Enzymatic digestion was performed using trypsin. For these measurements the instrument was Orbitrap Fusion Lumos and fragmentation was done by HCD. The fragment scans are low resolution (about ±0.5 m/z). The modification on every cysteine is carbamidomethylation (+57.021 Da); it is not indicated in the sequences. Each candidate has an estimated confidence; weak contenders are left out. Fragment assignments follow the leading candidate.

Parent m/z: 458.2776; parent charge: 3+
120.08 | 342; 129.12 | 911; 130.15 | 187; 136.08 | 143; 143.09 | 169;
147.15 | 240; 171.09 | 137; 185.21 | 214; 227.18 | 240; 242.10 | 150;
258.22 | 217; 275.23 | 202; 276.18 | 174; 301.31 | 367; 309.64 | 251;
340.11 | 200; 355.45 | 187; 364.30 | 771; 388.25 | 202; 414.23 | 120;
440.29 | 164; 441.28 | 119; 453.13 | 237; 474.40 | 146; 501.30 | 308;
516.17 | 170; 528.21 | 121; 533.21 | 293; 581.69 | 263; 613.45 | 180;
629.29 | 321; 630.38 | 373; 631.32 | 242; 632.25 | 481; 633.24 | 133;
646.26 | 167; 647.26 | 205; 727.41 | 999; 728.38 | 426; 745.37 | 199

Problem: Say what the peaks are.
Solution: 147.15 [y1 +K], 275.23 [y2 +K], 388.25 [y3 +L], 501.30 [y4 +I], 630.38 [y5 +E], 727.41 [y6 +P], 364.30 [y6^2], 613.45 [y10^2], 533.21 [b4], 646.26 [b5 +L], 129.12 [y1-H2O], 516.17 [b4-NH3], 120.08 [immonium F], 728.38 [y6 isotope]

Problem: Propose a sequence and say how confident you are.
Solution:
  FKEQLPEILKK - 99%